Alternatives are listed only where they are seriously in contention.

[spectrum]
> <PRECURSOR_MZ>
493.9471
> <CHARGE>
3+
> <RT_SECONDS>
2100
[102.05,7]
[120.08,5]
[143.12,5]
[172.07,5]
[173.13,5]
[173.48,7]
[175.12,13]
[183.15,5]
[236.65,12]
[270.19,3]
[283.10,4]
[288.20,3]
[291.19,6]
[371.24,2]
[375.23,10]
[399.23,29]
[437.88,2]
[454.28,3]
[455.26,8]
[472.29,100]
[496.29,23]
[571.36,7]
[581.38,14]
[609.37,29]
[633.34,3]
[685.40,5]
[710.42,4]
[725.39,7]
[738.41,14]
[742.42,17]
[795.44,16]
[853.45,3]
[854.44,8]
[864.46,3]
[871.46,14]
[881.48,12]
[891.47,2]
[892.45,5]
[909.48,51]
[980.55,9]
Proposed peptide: RLEPIEGNVPSLR 0.99
Modifications: none
Matched intensity: 89%
Bonds covered: 11 of 12
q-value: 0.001
Species: Alicyclobacillus acidoterrestris
Order taken from the database: R1-L2
Peak annotations:
mz,ion
102.05,Imm-E
172.07,int. GN
175.12,y1
236.65,y4^2
270.19,b2
288.20,y2
371.24,a3
375.23,y3
399.23,b3
454.28,y4-H2O
455.26,y4-NH3
472.29,y4
496.29,b4
571.36,y5
581.38,a5
609.37,b5
685.40,y6
710.42,a6
725.39,y7-NH3
738.41,b6
742.42,y7
795.44,b7
853.45,y8-H2O
854.44,y8-NH3
871.46,y8
881.48,a8
891.47,b8-H2O
892.45,b8-NH3
909.48,b8

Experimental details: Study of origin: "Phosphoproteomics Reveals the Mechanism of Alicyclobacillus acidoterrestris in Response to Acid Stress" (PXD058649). Organism(s): Alicyclobacillus acidoterrestris. Recorded for this sample: material: cells; medium: AAM medium. Digested with trypsin. The instrument in this experiment was Q Exactive HF; ions were fragmented by HCD.